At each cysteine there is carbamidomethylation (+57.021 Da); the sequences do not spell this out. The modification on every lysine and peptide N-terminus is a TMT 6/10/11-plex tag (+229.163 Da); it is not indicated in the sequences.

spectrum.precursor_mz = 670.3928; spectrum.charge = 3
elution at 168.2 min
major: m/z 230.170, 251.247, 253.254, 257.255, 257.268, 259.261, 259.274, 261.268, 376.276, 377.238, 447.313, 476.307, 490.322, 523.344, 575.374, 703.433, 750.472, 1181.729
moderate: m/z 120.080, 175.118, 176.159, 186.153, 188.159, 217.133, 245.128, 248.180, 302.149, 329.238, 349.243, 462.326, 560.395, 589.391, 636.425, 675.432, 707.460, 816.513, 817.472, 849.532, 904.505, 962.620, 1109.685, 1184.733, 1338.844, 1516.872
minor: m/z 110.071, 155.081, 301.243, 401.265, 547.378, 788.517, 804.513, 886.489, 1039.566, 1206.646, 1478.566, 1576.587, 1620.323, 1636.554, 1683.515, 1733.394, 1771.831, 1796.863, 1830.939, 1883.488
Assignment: VFVQNSIMGPFIAK
Confidence: 0.50
Also possible: VFVQNSIMGPFLAK - 0.50
The I/L forms fit the peaks equally well.
Marked peaks, taking the likeliest candidate:
120.080 F immonium
230.170 tag ion
301.243 a1
302.149 internal GPF
329.238 b1
376.276 y1
447.313 y2
476.307 b2
547.378 a3
560.395 y3
575.374 b3
675.432 a4
703.433 b4
707.460 y4
804.513 y5
817.472 b5
886.489 b6-H2O
904.505 b6

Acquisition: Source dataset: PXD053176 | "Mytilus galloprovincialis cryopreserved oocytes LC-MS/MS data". The origin of the sample is Mytilus galloprovincialis. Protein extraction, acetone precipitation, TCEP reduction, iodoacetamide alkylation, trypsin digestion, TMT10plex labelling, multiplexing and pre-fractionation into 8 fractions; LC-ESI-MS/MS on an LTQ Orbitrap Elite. Experimental condition: material: oocytes; multiplexed conditions: seawater control, DMSO 1.5 M, ethylene glycol 1.5 M, each cryoprotectant with flash freezing or monitored slow freezing; fraction: 8. The protein sample was treated with trypsin for digestion. Spectrometer: LTQ Orbitrap Elite.